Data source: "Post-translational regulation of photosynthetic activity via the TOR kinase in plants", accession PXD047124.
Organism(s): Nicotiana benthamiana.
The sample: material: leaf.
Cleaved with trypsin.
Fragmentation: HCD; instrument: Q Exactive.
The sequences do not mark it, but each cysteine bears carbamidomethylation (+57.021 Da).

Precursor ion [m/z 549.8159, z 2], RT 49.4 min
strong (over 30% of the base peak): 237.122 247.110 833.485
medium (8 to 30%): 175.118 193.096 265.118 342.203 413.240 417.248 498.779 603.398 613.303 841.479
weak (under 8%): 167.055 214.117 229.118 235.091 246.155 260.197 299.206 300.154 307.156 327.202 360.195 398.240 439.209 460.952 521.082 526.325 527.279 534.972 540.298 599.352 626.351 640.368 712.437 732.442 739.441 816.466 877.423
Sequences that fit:
1. LDLAIGGVIPM: almost certain
Calculated monoisotopic mass: 1097.6155 Da
Precursor error: +1.6 ppm
Intensity explained: 37%
Cleavage: one end was not made by the enzyme
Order taken from the database: L1-D2, P10-M11
Peak annotations:
214.117: int. GGV
229.118: b2
247.110: y2
300.154: int. DLA
327.202: int. IGGV
342.203: b3
360.195: y3
413.240: b4
526.325: b5
640.368: b7
739.441: b8